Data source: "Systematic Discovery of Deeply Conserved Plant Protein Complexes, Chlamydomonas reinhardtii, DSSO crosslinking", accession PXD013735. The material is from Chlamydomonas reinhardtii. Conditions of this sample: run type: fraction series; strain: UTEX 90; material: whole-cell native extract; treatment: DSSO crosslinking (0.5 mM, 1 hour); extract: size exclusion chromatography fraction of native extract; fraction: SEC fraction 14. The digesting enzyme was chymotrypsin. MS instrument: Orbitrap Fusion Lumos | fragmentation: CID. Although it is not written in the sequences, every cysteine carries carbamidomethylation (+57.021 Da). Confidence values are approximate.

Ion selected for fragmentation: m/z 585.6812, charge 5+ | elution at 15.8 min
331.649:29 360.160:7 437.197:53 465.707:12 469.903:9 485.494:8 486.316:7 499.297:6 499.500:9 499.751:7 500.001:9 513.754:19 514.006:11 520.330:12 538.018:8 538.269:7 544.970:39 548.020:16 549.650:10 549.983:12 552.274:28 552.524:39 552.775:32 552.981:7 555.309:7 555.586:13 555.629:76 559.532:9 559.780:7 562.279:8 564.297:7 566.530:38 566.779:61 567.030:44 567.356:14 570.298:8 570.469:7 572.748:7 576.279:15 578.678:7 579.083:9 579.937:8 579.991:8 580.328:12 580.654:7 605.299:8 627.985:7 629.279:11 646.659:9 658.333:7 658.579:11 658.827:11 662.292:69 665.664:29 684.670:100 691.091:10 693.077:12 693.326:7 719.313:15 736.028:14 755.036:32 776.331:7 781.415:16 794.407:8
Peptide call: SRRADRGPPARGGGGGGGFGGGGGPGGPGGREM[+15.9949]
Match confidence: 55%
Observed mass: 2923.370 Da
Ion assignments: 684.67 b24+++, 662.29 y6, 437.20 y9++, 755.04 b27+++, 331.65 y6++, 665.66 b23+++, 781.42 b7-H2O, 719.31 y7, 736.03 b26+++, 465.71 y10++, 646.66 b22+++, 360.16 y7++, 776.33 y8